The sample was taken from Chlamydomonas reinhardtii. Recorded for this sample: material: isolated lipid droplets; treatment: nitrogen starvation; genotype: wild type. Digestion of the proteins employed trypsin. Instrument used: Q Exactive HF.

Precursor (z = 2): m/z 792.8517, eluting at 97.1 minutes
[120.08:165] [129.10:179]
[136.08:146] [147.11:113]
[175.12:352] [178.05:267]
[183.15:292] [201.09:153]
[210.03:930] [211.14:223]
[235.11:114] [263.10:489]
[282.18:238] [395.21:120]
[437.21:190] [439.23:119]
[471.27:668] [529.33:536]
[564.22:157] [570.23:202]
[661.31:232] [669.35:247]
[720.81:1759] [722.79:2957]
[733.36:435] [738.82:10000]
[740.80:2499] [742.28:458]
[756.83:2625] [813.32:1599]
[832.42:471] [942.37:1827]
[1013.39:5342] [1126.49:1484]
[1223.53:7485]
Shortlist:
  FDVPLAEAC[+57.0215]YEDR | very high
Mods: carbamidomethylation on C9
Elemental formula: C69H101N17O24S
Share of listed intensity explained: 45%
Bonds covered: 8 of 12
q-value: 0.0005
Protein: Golgi apparatus protein 1 (CHLRE_12g512000v5, A0A2K3D2H8)
Position in protein: 562-574
Species: Chlamydomonas reinhardtii
Observed mass: 1583.689 Da
Residues whose order the peaks leave open: F1-D2, C9-D12
Peak labels: imm(F) (120.08) | imm(Y) (136.08) | y1 (175.12) | internal-PL-CO (183.15) | internal-AE (201.09) | internal-PL (211.14) | a2 (235.11) | b2 (263.10) | internal-PLA (282.18) | y5 (742.28) | y6 (813.32) | y7 (942.37) | y8 (1013.39) | y9 (1126.49) | y10 (1223.53)